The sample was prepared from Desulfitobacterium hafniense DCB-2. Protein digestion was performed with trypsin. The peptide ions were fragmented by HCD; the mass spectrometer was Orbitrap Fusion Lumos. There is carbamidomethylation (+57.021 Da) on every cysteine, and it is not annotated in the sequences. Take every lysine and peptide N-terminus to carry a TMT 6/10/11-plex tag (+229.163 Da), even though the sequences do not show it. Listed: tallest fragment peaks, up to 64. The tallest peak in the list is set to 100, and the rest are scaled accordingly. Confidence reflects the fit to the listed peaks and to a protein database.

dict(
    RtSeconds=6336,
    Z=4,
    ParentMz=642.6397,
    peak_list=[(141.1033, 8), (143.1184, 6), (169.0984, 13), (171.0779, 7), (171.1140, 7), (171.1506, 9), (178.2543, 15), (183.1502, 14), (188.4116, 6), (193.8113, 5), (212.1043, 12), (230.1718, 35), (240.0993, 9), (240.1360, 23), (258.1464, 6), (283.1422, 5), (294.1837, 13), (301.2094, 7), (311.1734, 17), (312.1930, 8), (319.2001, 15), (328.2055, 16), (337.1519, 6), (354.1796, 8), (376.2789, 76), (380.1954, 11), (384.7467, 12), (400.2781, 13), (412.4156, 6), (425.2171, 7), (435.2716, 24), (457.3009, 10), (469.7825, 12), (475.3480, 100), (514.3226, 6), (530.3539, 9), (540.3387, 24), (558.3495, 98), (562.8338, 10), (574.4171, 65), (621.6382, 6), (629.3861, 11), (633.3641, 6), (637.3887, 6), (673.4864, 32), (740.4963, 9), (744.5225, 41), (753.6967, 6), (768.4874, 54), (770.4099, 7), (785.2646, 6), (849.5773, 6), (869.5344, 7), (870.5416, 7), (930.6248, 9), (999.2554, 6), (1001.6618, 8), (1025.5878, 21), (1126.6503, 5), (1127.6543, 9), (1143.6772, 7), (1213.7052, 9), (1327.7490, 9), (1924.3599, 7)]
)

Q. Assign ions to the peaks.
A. 475.3480 [y2]; 558.3495 [b4]; 376.2789 [y1]; 574.4171 [y3]; 768.4874 [b6]; 744.5225 [y5]; 230.1718 [intact tag]; 673.4864 [y4]; 540.3387 [b4-H2O]; 240.1360 [int(PAA)]; 1025.5878 [b9-H2O]; 311.1734 [int(PAAA)]; 169.0984 [int(PA)]; 400.2781 [b2]; 294.1837 [int(TPL-H2O)]; 212.1043 [int(NP)]; 457.3009 [b3]; 530.3539 [a4]; 1213.7052 [b11]; 930.6248 [y7]; 740.4963 [a6]; 1327.7490 [b12]; 1001.6618 [y8]; 312.1930 [int(TPL)]; 354.1796 [int(ANPA)]; 141.1033 [int(PA-CO)]; 171.1140 [int(VA)]; 301.2094 [b1]; 870.5416 [b7 iso1]; 869.5344 [b7]; 143.1184 [int(VA-CO)]; 637.3887 [b5-H2O]; 258.1464 [int(VGT)]; 283.1422 [int(ANP)]

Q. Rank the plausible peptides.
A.
  AVGTPLTSSVANPAAASVAVVVK [0.99]

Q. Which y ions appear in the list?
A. y1, y2, y3, y4, y5, y7 and y8.

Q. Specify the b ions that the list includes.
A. b1, b2, b3, b4, b6, b7, b11 and b12.

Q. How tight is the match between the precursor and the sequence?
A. Using the theoretical m/z of 642.6348, one obtains an error of +7.7 ppm.

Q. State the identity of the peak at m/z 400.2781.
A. For m/z 400.2781, the assignment is b2: the first 2 residues (AV), charge 1+.